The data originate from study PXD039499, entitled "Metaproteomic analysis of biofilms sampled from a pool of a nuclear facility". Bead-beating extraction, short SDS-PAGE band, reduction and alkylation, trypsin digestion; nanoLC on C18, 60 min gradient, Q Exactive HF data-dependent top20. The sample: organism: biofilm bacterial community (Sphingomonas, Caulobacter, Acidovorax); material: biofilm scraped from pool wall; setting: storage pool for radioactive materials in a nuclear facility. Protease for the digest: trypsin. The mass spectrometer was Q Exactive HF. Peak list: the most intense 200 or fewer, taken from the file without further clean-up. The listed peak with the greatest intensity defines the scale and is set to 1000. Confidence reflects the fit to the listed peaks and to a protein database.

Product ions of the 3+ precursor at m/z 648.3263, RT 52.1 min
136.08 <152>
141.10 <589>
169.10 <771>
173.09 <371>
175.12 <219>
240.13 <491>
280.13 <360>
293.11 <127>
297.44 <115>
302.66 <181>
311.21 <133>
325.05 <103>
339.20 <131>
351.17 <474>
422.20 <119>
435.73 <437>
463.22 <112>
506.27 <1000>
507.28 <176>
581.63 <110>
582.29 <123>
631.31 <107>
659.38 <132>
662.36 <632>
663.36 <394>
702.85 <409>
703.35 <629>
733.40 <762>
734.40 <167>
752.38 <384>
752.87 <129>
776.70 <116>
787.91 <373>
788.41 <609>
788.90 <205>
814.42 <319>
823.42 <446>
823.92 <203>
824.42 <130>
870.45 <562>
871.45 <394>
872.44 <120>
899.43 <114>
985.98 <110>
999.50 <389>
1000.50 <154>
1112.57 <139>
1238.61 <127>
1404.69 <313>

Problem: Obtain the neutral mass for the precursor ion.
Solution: A neutral mass of 1941.957 Da follows from (m/z − 1.00728) × 3.

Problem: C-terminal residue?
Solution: Arginine, written R.

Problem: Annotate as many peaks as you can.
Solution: y1 (175.12) | y4 (506.27) | y6 (662.36) | y7 (733.40) | y8 (870.45) | y8^2+ (435.73) | y9 (999.50) | y10 (1112.57) | y12 (1404.69) | y12^2+ (702.85) | y13^2+ (752.38) | y14^2+ (787.91) | y15^2+ (823.42) | y15-18^2+ (814.42) | b3-18 (280.13) | b4-18 (351.17) | b5-18 (422.20) | a2 (173.09) | internal AP-28 (141.10) | internal AP (169.10) | internal APA (240.13) | internal YE (293.11) | internal PAAV (339.20) | internal AVYE (463.22) | internal PAAVYE (631.31) | imm(Y) (136.08) | y4 M+1 (507.28) | y6 M+1 (663.36) | y12^2+ M+1 (703.35) | y7 M+1 (734.40) | y14^2+ M+1 (788.41) | y15^2+ M+1 (823.92) | y15^2+ M+2 (824.42) | y8 M+1 (871.45) | y9 M+1 (1000.50)

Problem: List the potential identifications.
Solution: EAPAAVYELEHAGVPFSR - 0.99